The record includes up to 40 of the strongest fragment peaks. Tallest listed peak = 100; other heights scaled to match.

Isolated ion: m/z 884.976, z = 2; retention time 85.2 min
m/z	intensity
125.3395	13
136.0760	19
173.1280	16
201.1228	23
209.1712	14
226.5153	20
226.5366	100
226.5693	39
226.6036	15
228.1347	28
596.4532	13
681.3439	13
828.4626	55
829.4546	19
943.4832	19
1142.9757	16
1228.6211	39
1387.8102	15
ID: SIINLGEVDPVQELSR - high
Molecular formula: C76H129N21O27; Calculated mass: 1767.9367 Da; Intensity explained: 32%; Cleavages seen: 4 of 15; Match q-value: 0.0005; Protein: MIF4G domain-containing protein (FOMPIDRAFT_1116698, S8FY88)
Fragment annotation: 173.13 -> a2 | 201.12 -> b2 | 828.46 -> y7 | 943.48 -> y8 | 1228.62 -> y11

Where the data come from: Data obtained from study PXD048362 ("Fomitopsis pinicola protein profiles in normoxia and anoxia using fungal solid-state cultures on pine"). This sample is of Fomitopsis pinicola origin. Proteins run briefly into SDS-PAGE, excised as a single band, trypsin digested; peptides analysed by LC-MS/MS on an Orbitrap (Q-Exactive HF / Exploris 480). Enzymatic digestion was performed using trypsin. Which instrument? Orbitrap Exploris 480.